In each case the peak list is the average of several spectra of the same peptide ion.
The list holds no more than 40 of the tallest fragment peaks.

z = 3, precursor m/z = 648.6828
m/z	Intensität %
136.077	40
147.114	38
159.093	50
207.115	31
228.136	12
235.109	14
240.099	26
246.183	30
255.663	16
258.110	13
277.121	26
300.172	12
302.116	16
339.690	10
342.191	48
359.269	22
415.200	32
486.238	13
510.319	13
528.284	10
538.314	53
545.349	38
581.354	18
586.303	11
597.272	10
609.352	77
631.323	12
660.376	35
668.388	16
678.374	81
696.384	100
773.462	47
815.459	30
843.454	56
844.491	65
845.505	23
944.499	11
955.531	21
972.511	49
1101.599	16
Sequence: [Carbamidomethyl]-RQPVASFEQALDWLVK (prob. 0.99)
Modified residues: carbamidomethylation on the N-terminus; Matched intensity: 89%; Bonds covered: 12 of 15; Source protein: DNA gyrase subunit B (gyrB, P0AES6); Organism: Escherichia coli
Peaks accounted for: 696.384 b6, 678.374 b6-H2O, 609.352 b5, 844.491 y7, 843.454 b7, 538.314 b4, 159.093 immonium W, 342.191 b2, 773.462 y6, 545.349 y4, 147.114 y1, 660.376 y5, 415.200 internal-LDW, 207.115 internal-SF-CO, 246.183 y2, 815.459 a7, 240.099 internal-EQ-H2O, 277.121 internal-FE, 845.505 y7 M+1, 359.269 y3, 955.531 y8-NH3, 581.354 a5, 1101.599 y9, 302.116 internal-DW, 668.388 a6, 235.109 internal-SF, 510.319 a4, 258.110 internal-EQ, 486.238 internal-ALDW, 631.323 internal-PVASFE, 300.172 internal-WL, 586.303 b10++, 528.284 internal-LDWL, 339.690 b6-H2O++

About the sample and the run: Sample: Escherichia coli. Ion dissociation was performed by HCD.